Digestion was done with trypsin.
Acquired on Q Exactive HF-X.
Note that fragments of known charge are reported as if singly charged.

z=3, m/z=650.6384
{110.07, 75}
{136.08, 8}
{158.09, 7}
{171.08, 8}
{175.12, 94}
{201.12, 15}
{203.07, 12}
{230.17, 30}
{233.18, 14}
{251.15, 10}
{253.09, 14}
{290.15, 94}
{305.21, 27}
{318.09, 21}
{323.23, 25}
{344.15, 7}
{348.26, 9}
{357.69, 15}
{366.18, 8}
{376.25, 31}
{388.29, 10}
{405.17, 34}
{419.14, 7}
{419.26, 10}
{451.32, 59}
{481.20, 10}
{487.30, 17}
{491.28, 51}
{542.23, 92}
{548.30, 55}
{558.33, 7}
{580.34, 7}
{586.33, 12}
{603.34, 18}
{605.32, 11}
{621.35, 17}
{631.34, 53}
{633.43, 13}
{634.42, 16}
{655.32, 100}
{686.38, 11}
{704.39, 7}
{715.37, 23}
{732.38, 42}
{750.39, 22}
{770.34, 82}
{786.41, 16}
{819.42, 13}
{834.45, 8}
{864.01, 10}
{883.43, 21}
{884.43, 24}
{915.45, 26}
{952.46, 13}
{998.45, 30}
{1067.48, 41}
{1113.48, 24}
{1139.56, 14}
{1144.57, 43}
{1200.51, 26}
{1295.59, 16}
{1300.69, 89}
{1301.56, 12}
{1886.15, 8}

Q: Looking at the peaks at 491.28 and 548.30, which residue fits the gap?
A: The gap amounts to 57.02; the matching residue is glycine (G) at residue mass 57.02.

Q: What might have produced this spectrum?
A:
#1 [TMTpro]-ADGTTSDDLDLHDDR 99%

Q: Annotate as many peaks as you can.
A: 175.12: y1; 290.15: y2; 405.17: y3; 542.23: y4; 655.32: y5; 770.34: y6; 883.43: y7; 998.45: y8; 1113.48: y9; 1200.51: y10; 1301.56: y11; 376.25: b1; 491.28: b2; 548.30: b3; 750.39: b5; 952.46: b7; 1067.48: b8; 1295.59: b10; 158.09: y1-17; 631.34: b4-18; 732.38: b5-18; 819.42: b6-18; 348.26: a1; 203.07: int(SD); 251.15: int(LH); 253.09: int(HD); 318.09: int(SDD); 344.15: int(DDL); 366.18: int(DLH); 419.14: int(TSDD); 481.20: int(DLHD); 110.07: imm. H; 305.21: intact tag